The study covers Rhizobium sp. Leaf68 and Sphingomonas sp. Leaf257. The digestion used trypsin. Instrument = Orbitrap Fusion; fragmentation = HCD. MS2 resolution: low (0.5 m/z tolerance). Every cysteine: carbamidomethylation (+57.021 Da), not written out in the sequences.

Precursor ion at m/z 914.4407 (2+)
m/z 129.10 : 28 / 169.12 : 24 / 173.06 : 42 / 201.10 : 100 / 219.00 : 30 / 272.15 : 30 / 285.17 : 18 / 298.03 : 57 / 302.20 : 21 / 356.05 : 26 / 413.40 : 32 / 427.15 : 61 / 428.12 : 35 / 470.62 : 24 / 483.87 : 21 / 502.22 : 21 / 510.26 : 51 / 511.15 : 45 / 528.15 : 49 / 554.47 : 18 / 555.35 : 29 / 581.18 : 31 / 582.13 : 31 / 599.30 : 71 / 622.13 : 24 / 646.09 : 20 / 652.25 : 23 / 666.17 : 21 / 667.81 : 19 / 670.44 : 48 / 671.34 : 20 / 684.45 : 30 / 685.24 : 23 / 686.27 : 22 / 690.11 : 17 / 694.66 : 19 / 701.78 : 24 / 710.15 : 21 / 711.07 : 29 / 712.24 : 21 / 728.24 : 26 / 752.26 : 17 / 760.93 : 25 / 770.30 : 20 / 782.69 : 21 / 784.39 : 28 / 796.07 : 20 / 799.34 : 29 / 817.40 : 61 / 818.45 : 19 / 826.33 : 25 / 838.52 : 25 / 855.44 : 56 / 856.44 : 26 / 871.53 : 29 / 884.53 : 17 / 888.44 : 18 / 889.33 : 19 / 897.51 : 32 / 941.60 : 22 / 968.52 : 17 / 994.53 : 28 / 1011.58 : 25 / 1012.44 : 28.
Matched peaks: y2 at 219.00 | y8 at 817.40 | y9 at 888.44 | b2 at 285.17 | b3 at 356.05 | b4 at 427.15 | b5 at 555.35 | b6 at 684.45 | b8 at 826.33 | b10 at 1011.58 | y5-18 at 502.22 | y8-18 at 799.34 | b10-17 at 994.53 | a1 at 129.10 | y8+i at 818.45
Candidates:
- (+43.01)-LKAAQEAANAPAEETAEA	0.85
Mods: carbamylation on the N-terminus
Chemical formula: C75H122N22O31
Mass error: +1.2 ppm
Matched intensity: 23%
Bonds covered: 9 of 17
From protein: 30S ribosomal protein S16 (rpsP, A0ABU5LND6)
Observed mass: 1826.867 Da
Order not shown by the fragments: L1-K2, P11-A16, E17-A18